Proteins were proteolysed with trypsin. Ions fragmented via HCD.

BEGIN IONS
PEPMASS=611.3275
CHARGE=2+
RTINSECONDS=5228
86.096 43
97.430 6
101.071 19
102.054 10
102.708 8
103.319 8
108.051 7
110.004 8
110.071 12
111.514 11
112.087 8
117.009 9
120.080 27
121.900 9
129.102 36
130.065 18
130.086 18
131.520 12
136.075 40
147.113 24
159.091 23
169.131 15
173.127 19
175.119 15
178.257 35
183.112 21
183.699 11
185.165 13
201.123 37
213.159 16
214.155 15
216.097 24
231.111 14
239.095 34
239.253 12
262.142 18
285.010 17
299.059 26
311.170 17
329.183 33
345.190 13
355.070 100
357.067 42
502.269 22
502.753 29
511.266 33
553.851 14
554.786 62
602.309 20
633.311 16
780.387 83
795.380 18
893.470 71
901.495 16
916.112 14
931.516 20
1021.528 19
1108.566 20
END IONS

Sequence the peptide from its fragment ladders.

Since the precursor at m/z 611.3275 has charge 2+, its neutral mass is 1220.640 Da.

From a start of water plus a proton (19.018), the y ions read from the C-terminal end:
y1 147.113: +128.095 = K
y2 262.142: +115.029 = D
y 633.311: +371.169 = an unassigned stretch
y 780.387: +147.076 = F
y 893.470: +113.083 = L/I
y 1021.528: +128.058 = Q
y 1108.566: +87.038 = S
Step from the final y ion to the whole peptide (MH+): 113.08 = L/I

The b ladder begins at 1.007 (a proton) and is read from the N-terminus:
b2 201.123: +200.116 = tentatively L/I + S, or T + V, order unknown
b3 329.183: +128.060 = Q

Reading, N- to C-terminus: LSQLF<371.169>DK (unresolved stretches are given as masses). Any L could be I.

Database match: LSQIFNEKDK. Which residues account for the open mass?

The gap of 371.169 is NEK, calculated 371.180.
The whole peptide comes to 1220.640 Da, against 1220.640 measured.

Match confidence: almost certain
Fragment assignments: y1 = 147.113; y2 = 262.142; y5 = 633.311; y6 = 780.387; y7 = 893.470; y8 = 1021.528; y8++ = 511.266; y9 = 1108.566; y9++ = 554.786; b2 = 201.123; b3 = 329.183; y1-H2O = 129.102; y1-NH3 = 130.086; y8-H2O++ = 502.269; y8-NH3++ = 502.753; b2-H2O = 183.112; b3-H2O = 311.170; a2 = 173.127; SQ internal = 216.097; imm L/I = 86.096; imm Q = 101.071; imm E = 102.054; imm F = 120.080